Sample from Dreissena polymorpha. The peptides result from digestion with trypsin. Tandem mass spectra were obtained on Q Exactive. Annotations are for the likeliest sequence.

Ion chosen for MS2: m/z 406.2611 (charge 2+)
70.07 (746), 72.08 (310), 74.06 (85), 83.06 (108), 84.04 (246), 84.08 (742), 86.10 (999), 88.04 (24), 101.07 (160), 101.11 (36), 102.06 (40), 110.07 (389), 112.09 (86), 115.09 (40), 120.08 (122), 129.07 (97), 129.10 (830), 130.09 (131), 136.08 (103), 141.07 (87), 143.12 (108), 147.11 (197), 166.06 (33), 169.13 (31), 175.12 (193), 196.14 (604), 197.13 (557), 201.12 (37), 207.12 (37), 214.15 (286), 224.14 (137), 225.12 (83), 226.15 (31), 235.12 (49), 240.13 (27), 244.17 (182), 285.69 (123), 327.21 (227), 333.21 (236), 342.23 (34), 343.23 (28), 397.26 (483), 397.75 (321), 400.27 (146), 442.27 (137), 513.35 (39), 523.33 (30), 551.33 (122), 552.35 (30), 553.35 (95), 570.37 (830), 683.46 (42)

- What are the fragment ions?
  147.11,y1
244.17,y2
400.27,y3
513.35,y4
570.37,y5
285.69,y5++
683.46,y6
342.23,y6++
333.21,b6++
129.10,y1-H2O
130.09,y1-NH3
226.15,y2-H2O
553.35,y5-NH3
224.14,b2-H2O
225.12,b2-NH3
551.33,b5-NH3
101.07,a1
214.15,a2
397.26,prec-H2O++
397.75,prec-NH3++
327.21,internal GLR
70.07,immonium P
84.04,immonium Q-NH3
84.08,immonium K-NH3
86.10,immonium L/I
101.11,immonium K
112.09,immonium R-NH3

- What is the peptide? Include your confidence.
  QLGLRPK (confidence 99%)

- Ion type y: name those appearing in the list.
  y1, y2, y3, y4, y5 and y6.